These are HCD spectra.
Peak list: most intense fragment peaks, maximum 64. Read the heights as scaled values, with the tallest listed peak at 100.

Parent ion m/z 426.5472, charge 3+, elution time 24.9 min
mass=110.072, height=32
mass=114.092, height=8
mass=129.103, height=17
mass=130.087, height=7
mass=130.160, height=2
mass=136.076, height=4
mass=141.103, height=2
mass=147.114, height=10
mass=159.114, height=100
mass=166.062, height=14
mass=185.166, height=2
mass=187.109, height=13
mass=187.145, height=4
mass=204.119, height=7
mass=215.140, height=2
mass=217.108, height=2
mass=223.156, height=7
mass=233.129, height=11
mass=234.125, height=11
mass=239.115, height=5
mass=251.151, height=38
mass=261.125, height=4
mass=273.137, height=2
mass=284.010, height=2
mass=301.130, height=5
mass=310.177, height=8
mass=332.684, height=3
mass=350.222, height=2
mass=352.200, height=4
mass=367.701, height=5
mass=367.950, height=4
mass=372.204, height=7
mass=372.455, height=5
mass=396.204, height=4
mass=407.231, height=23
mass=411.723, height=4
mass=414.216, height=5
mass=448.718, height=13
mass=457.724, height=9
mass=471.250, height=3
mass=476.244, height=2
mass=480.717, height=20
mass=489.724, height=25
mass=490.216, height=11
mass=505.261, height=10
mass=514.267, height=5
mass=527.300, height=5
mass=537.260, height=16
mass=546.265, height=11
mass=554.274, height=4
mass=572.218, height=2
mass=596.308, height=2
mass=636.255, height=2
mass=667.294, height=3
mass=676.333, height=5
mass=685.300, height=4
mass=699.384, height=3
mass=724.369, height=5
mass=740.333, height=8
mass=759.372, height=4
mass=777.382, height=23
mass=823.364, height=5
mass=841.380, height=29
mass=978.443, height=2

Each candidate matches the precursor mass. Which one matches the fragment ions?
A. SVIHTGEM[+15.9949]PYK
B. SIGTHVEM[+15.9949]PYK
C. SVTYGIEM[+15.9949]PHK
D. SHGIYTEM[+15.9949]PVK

The answer is SVIHTGEM[+15.9949]PYK, option A.

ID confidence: high
Peaks accounted for:
m/z 110.072: imm. H
m/z 129.103: y1-H2O
m/z 130.087: y1-NH3
m/z 136.076: imm. Y
m/z 147.114: y1
m/z 159.114: a2
m/z 187.109: b2
m/z 204.119: y3 2+
m/z 223.156: int IH-CO
m/z 233.129: int PY-CO
m/z 239.115: int HT
m/z 251.151: int IH
m/z 261.125: int PY
m/z 310.177: y2
m/z 350.222: int VIH
m/z 352.200: int IHT
m/z 407.231: y3
m/z 457.724: y8-CH4SO 2+
m/z 480.717: y8-H2O 2+
m/z 489.724: y8 2+
m/z 514.267: y9-CH4SO 2+
m/z 537.260: y9-H2O 2+
m/z 546.265: y9 2+
m/z 676.333: y6-CH4SO
m/z 724.369: b7
m/z 740.333: y6
m/z 777.382: y7-CH4SO
m/z 823.364: y7-H2O
m/z 841.380: y7
m/z 978.443: y8